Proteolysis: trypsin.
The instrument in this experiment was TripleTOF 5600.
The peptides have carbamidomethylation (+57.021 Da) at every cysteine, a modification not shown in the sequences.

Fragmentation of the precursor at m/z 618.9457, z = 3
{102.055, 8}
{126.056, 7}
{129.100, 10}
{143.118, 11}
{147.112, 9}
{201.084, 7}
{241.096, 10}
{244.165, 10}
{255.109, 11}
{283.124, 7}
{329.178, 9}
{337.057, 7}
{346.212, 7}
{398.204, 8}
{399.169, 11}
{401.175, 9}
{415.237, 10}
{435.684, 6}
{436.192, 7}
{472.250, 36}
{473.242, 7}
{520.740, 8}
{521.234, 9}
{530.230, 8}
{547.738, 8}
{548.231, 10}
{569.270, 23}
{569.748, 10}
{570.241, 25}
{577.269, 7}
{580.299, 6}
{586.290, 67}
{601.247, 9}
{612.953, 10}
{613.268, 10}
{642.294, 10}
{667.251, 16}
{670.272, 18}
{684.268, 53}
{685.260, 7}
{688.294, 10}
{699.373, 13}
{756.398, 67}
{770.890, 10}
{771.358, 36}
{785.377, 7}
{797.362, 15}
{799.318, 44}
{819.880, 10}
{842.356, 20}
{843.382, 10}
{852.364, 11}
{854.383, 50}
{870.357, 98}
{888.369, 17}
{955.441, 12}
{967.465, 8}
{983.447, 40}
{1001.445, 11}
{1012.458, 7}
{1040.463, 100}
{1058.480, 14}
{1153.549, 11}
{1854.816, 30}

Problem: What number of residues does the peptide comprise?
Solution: It has 17 residues.

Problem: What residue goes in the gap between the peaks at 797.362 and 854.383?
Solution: The distance between the peaks is 57.021, which fits the residue mass of glycine (G), 57.021.

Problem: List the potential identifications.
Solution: ESAEDREALGLNGS(ph)QAK
Match confidence: 99%

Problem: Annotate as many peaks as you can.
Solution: 102.055 is a(1), 147.112 is y(1), 329.178 is y(3)-NH3, 346.212 is y(3), 415.237 is y(4)-H3PO4, 435.684 is b(8)-H2O++, 472.250 is y(5)-H3PO4, 520.740 is b(10)-H2O++, 521.234 is b(10)-NH3++, 577.269 is b(11)-H2O++, 586.290 is b(11)++, 612.953 is precursor-H2O+++, 613.268 is precursor-NH3+++, 667.251 is y(6)-NH3, 670.272 is b(6)-H2O, 684.268 is y(6), 688.294 is b(6), 699.373 is y(7)-H3PO4, 756.398 is y(8)-H3PO4, 770.890 is y(15)-H3PO4++, 797.362 is y(7), 799.318 is b(7)-H2O, 819.880 is y(15)++, 854.383 is y(8), 870.357 is b(8)-H2O, 888.369 is b(8), 967.465 is y(9), 983.447 is b(9)-H2O, 1001.445 is b(9), 1040.463 is b(10)-H2O, 1058.480 is b(10), 1153.549 is b(11)-H2O

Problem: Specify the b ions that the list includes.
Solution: b6, b8, b9, b10 and b11.